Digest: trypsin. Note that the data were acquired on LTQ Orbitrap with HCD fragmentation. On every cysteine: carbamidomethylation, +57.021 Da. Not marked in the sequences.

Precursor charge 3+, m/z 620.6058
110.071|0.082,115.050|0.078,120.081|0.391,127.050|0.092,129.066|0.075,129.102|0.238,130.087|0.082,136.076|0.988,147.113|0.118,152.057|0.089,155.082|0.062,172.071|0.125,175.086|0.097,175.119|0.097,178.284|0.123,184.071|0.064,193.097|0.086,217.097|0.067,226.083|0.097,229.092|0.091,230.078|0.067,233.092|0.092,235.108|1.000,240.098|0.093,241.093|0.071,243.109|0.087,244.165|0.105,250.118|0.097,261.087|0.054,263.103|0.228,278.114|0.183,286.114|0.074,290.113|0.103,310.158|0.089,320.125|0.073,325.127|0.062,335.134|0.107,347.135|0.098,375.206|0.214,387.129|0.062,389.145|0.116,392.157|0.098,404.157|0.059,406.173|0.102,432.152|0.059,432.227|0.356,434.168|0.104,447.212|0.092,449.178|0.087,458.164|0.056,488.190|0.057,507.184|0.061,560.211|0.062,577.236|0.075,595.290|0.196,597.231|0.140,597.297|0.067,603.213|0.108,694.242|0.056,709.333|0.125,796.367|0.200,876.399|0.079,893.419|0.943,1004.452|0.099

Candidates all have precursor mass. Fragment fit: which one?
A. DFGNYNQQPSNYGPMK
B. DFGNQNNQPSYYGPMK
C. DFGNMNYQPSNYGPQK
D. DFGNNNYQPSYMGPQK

A fits best.

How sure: 99%
Peaks accounted for: y1 (147.113), y3 (375.206), y4 (432.227), y5 (595.290), y6 (709.333), y7 (796.367), y8 (893.419), y8 2+ (447.212), b2 (263.103), b3 (320.125), b4 (434.168), b5 (597.231), y1-H2O (129.102), y1-NH3 (130.087), y8-NH3 (876.399), y9-NH3 (1004.452), b6-NH3 (694.242), a2 (235.108), a4 (406.173), internal-GP (155.082), internal-GN (172.071), internal-NQ (243.109), internal-NY-CO (250.118), internal-NY (278.114), internal-GNY (335.134), internal-NYN (392.157), internal-GNYN (449.178), imm F (120.081), imm Y (136.076)